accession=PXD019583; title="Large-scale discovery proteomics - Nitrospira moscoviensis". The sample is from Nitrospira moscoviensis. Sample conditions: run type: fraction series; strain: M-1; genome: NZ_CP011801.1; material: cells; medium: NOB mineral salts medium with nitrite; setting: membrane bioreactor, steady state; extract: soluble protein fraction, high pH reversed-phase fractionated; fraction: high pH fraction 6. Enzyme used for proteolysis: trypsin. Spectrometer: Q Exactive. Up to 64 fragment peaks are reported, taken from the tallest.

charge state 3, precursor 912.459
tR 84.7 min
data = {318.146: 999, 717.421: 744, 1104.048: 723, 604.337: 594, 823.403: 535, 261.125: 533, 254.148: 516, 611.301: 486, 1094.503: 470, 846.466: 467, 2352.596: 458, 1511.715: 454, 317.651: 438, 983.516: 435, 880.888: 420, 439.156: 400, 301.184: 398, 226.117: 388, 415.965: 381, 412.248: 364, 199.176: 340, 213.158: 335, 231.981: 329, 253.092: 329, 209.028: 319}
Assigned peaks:
- y6, 604.337
- y7 +L, 717.421
- y8 +E, 846.466
- y9 +H, 983.516
- b2 +LM[+15.9949], 261.125
- b3 +G, 318.146
- b3-CH4SO, 254.148
- int. DGHE, 439.156
Putative IDs:
#1 LM[+15.9949]GIVSEHDLLGALDDGHELGTVTAR	fairly confident, 90%
PTMs: oxidation on M2
Taxon: Nitrospira moscoviensis
Order not fixed by the main ion series: L1-M2, I4-G17, G21-R26